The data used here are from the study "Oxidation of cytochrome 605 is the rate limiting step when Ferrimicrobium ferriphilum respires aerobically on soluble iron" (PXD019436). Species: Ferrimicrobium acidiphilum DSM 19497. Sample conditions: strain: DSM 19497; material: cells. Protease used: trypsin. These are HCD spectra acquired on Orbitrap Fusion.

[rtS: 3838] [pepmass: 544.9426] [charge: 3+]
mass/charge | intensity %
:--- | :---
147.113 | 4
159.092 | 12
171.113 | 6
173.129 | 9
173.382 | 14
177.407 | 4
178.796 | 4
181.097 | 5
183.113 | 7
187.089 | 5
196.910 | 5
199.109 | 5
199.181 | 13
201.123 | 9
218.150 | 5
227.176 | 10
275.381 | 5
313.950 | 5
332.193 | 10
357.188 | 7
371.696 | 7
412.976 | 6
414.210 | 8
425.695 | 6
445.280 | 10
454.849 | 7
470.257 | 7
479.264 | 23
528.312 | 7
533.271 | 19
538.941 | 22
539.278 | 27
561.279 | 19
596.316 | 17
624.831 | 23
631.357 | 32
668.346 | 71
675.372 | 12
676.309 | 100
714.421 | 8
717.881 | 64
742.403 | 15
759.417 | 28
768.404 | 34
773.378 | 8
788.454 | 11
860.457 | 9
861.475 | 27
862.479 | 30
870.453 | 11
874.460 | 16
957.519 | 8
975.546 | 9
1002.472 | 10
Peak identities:
147.11 → y1 +K
218.15 → y2 +A
332.19 → y3 +N
445.28 → y4 +L
631.36 → y5 +W
759.42 → y6 +Q
860.46 → y7 +T
957.52 → y8 +P
479.26 → y8(2+)
357.19 → b3 +RAE
414.21 → b4 +G
561.28 → b5 +F
676.31 → b6 +D
1002.47 → b9 +PTQ
201.12 → y2-17
371.70 → y6-17(2+)
470.26 → y8-18(2+)
538.94 → prec-18(3+)
171.11 → internal PT-28
181.10 → internal PT-18
199.11 → internal PT
159.09 → imm. W
539.28 → prec-18(3+) isotope
Proposed sequence: RAEGFDPTQWLNAK
ID confidence: near certain, 99%
Modifications: none
Molecular formula: C73H109N21O22
Monoisotopic mass: 1631.8056 Da
Precursor error: +0.2 ppm
Matched intensity: 44%
Bond coverage: 11 of 13
Neutral mass: 1631.806 Da
Residues whose order the peaks leave open: R1-E3